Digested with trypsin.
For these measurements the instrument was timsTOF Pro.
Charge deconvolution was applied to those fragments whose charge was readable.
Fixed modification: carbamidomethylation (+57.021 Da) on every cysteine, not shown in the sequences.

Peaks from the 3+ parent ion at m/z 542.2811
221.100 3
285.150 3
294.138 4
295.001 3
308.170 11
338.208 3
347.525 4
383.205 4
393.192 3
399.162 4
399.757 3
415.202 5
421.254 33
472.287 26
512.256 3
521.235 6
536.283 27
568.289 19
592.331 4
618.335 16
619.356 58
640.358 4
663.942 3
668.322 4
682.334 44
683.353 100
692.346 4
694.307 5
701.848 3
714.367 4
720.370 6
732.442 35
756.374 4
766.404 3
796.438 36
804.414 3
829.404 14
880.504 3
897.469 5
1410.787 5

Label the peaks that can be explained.
536.283: y4; 683.353: y5 +F; 796.438: y6 +L; 308.170: b3 +HAV; 421.254: b4 +L; 568.289: b5 +M(+15.99); 682.334: b6 +N; 829.404: b7 +F; 415.202: b7^2; 472.287: y4-CH4SO; 619.356: y5-CH4SO; 732.442: y6-CH4SO; 618.335: b6-CH4SO

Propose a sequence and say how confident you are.
HAVLM(+15.99)NFLFTM(+15.99)LR [firm, 99%]

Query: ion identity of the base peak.
The peak at m/z 683.353 is y5: the last 5 residues (FTMLR), charge 1+.

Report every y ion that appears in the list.
y4, y5 and y6.